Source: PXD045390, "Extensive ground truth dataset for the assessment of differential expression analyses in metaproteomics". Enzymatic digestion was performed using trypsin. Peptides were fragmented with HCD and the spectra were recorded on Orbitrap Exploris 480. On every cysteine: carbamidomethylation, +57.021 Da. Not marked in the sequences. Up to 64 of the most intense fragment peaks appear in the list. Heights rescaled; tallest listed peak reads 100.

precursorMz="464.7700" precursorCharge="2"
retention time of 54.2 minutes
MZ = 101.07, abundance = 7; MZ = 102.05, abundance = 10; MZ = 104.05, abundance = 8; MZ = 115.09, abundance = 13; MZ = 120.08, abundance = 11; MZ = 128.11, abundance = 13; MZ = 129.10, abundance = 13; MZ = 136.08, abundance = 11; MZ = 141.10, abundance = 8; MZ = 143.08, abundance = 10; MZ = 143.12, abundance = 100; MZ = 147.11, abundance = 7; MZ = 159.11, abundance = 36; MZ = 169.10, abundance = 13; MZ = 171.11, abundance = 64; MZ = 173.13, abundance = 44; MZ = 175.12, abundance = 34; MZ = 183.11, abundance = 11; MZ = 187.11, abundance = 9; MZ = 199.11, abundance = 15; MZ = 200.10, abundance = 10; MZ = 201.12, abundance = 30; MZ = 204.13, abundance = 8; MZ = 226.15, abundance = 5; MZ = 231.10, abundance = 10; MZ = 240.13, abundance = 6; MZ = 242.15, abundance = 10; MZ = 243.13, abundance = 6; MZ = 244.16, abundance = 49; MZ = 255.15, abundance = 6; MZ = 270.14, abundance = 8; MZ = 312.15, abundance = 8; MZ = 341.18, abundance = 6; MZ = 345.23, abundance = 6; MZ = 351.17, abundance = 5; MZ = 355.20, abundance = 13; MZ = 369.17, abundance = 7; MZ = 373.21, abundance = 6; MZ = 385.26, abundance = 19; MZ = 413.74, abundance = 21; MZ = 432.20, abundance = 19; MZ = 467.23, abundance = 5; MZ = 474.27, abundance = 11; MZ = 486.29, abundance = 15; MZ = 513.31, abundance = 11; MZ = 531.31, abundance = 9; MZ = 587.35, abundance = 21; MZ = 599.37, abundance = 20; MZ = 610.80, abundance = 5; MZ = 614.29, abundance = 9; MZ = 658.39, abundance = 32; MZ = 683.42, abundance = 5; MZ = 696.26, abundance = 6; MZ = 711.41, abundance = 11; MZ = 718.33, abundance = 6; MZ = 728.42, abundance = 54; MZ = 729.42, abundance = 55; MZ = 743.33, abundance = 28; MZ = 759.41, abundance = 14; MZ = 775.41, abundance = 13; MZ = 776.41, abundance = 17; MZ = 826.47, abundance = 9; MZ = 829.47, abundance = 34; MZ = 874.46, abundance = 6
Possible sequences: {"VTEIIEPK": "65%", "VTELIEPK": "35%"}
These differ only by I and L, which have the same mass.
Fragment assignments under the best match:
728.42  y6
244.16  y2
173.13  a2
829.47  y7
201.12  b2
599.37  y5
486.29  y4
129.10  y1-H2O
355.20  y3-H2O
183.11  b2-H2O
102.05  immonium E
312.15  b3-H2O
147.11  y1
373.21  y3
226.15  y2-H2O
Likely co-fragmented peptide: TPAALEAVR/2 at m/z 464.27, with y1 175.12, b2 199.11, b3 270.14, b4 341.18, y3 345.23, y4 474.27, y5 587.35, y6 658.39, y7 729.42, y8 826.47